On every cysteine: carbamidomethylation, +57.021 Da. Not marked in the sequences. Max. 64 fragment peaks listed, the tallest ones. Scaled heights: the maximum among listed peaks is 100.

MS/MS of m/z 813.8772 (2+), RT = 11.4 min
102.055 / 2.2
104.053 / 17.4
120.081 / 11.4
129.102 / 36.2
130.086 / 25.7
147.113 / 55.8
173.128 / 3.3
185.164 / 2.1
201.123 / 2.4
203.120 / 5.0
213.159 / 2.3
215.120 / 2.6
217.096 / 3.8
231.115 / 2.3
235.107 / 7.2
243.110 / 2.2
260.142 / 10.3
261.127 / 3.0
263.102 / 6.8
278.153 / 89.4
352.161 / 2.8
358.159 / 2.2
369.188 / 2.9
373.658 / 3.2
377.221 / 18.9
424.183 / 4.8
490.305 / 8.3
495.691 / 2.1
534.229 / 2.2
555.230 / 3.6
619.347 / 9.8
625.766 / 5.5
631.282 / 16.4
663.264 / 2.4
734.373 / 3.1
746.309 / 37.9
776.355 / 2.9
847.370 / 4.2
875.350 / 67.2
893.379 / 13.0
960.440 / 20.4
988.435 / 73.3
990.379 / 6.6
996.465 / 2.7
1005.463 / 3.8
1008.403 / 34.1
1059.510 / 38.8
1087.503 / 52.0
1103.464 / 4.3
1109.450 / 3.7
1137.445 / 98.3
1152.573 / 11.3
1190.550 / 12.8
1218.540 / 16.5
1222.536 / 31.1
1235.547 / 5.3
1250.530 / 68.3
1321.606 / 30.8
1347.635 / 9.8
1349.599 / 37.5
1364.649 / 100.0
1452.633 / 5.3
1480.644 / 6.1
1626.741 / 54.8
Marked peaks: 1364.65 y11, 1137.45 b9, 278.15 y2, 1250.53 b10, 147.11 y1, 1626.74 prec, 746.31 int(PDRFDD), 1349.60 b11, 129.10 y1-H2O, 1008.40 b8, 1222.54 a10, 1321.61 a11, 130.09 y1-NH3, 377.22 y3, 104.05 immonium M, 631.28 b5, 893.38 b7, 120.08 immonium F, 1152.57 y9, 260.14 y2-H2O, 619.35 y5, 1347.64 y11-NH3, 490.31 y4, 235.11 a2, 263.10 b2, 1480.64 b12, 625.77 b10^2+, 203.12 int(VM-CO), 1109.45 a9, 734.37 y6, 261.13 y2-NH3, 369.19 int(PDR), 996.47 y8, 213.16 int(LV), 231.12 int(VM), 534.23 int(DRFD), 102.06 immonium E, 358.16 int(DEL), 185.16 int(LV-CO)
ID: FDPDRFDDELVMK, probability 98%
Modifications: none
Explained intensity: 72%
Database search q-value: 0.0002
Precursor neutral mass: 1625.740 Da

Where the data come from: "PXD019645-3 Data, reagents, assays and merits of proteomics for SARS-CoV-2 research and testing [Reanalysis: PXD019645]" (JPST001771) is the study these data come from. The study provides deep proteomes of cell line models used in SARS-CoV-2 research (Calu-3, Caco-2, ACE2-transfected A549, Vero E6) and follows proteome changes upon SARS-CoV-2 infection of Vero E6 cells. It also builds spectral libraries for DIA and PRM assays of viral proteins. The digest was prepared with trypsin. Instrument | Orbitrap Fusion Lumos.